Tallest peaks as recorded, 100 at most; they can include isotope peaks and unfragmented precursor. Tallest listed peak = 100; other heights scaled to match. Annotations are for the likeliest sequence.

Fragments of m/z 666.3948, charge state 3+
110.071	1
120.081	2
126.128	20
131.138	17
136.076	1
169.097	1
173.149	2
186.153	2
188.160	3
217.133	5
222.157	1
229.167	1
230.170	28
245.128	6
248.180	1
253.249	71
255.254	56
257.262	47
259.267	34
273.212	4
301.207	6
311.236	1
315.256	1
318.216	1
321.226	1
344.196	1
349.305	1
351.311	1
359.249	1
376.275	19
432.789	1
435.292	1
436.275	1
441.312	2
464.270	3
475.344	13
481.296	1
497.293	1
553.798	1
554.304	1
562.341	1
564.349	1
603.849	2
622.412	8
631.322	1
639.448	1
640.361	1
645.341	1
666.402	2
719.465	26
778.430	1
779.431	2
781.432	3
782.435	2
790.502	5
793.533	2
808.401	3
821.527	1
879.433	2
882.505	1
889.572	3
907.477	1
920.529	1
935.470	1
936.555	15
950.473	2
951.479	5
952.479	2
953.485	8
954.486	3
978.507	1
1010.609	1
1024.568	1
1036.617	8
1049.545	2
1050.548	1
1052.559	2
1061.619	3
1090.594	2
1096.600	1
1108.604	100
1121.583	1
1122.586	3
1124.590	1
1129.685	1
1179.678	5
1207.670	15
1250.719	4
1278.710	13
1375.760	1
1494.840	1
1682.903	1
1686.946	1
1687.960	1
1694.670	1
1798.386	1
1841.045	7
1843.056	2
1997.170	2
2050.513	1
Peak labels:
m/z 376.275: y(1)+ +K(tmt)
m/z 475.344: y(2)+ +V
m/z 622.412: y(3)+ +F
m/z 719.465: y(4)+ +P
m/z 790.502: y(5)+ +A
m/z 889.572: y(6)+ +V
m/z 1061.619: y(8)+ +GD
m/z 301.207: b(1)+ +(tmt)-A
m/z 464.270: b(2)+ +Y
m/z 821.527: b(3)+ +K(tmt)
m/z 936.555: b(4)+ +D
m/z 497.293: b(5)++ +G
m/z 1108.604: b(6)+ +D
m/z 1207.670: b(7)+ +V
m/z 1278.710: b(8)+ +A
m/z 1375.760: b(9)+ +P
m/z 359.249: y(1)-NH3+
m/z 1090.594: b(6)-H2O+
m/z 273.212: a(1)+
m/z 436.275: a(2)+
m/z 793.533: a(3)+
m/z 1179.678: a(7)+
m/z 1250.719: a(8)+
m/z 1997.170: prec+
m/z 169.097: int. AP
m/z 217.133: int. PF-CO
m/z 245.128: int. PF
m/z 344.196: int. PFV
m/z 645.341: int. K(tmt)DGD
m/z 120.081: Imm-F
m/z 136.076: Imm-Y
m/z 230.170: cleaved tag
m/z 126.128: tag reporter
m/z 131.138: tag reporter
First choice: (tmt)-AYK(tmt)DGDVAPFVK(tmt)
Reliability: 0.99
Modified residues: a TMT 6/10/11-plex tag on the N-terminus, a TMT 6/10/11-plex tag on K3 and a TMT 6/10/11-plex tag on K12; Elemental formula: C85[13C]12H152N17[15N]3O24; Error: +1.2 ppm; Intensity explained: 52%; Backbone bonds with an ion: 11 of 11; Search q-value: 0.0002; Precursor neutral mass: 1996.163 Da; Order not fixed by the main ion series: none

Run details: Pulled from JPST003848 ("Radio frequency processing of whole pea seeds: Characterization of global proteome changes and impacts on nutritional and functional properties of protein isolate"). The sample was prepared from Lathyrus oleraceus subsp. oleraceus. The enzyme used for digestion was trypsin. Spectrometer: Q Exactive.